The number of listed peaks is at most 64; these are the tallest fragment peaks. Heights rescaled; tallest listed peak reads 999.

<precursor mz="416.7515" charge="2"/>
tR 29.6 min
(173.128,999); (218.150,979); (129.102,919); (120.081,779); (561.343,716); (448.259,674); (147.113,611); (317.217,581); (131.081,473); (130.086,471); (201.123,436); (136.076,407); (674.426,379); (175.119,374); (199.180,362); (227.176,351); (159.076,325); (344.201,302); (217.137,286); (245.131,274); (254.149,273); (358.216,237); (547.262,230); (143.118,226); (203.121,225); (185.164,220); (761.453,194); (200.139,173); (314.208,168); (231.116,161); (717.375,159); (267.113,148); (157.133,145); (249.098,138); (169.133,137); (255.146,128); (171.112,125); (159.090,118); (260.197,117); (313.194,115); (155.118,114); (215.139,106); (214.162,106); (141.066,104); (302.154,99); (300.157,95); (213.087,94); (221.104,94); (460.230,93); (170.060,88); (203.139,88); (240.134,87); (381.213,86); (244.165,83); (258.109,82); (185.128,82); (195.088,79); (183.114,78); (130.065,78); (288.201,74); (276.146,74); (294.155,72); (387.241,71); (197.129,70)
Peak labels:
ion	m/z
y1-H2O+	129.102
y1-NH3+	130.086
a2+	131.081
b2-H2O+	141.066
y1+	147.113
b2+	159.076
a3+	244.165
b3-H2O+	254.149
internal-AMV	302.154
internal-SLL	314.208
y4+	448.259
y5+	561.343
y6+	674.426
y7+	761.453
Rank 1: ASLLAMVK
Chance of being right: 98%
Modifications: none
Calculated monoisotopic mass: 831.4888 Da
Mass error: -0.4 ppm
Share of listed intensity explained: 34%
Bonds covered: 5 of 7
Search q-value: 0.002
From protein: Meiotic recombination protein SPO11 (Spo11, Q9WTK8)
Protein positions: 21-28
Organism: Mus musculus

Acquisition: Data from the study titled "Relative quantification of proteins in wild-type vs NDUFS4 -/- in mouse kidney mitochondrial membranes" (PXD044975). The specimen is from Mus musculus. The sample: material: kidney mitochondrial membranes; genotype: wild type; health: healthy; time: age 4-5 weeks. Proteins were proteolysed with trypsin. Instrument: Q Exactive HF, HCD.